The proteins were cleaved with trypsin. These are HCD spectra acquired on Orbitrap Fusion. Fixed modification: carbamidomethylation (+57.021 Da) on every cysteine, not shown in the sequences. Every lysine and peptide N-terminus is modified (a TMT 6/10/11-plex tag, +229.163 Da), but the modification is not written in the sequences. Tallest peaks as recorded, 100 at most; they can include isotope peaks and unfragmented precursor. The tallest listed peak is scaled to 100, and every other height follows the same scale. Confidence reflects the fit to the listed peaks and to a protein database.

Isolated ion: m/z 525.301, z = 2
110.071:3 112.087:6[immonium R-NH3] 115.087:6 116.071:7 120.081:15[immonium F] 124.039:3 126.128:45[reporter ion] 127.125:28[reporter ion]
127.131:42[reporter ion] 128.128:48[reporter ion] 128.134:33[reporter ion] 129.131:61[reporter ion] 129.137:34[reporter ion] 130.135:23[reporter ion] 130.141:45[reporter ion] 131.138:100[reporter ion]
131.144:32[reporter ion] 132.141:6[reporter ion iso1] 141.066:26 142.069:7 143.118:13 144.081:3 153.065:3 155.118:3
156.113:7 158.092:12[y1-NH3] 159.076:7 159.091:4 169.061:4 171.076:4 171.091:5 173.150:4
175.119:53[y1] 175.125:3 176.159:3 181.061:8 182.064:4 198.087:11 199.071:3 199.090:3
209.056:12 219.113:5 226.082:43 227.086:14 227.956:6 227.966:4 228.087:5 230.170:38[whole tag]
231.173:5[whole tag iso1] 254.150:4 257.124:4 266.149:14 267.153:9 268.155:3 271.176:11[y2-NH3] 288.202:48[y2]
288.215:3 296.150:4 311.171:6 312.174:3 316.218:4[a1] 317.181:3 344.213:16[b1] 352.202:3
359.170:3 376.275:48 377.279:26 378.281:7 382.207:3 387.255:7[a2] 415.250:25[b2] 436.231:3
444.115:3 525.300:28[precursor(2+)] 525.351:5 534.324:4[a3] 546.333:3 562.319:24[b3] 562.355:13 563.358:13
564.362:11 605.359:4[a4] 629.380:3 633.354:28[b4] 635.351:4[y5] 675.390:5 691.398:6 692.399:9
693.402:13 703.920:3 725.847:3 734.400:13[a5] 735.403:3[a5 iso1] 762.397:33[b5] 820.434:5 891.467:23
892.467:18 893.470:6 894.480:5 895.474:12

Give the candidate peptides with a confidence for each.
NAFAELR
Reliability: highly likely

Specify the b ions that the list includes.
b1, b2, b3, b4 and b5.

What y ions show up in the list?
y1, y2 and y5.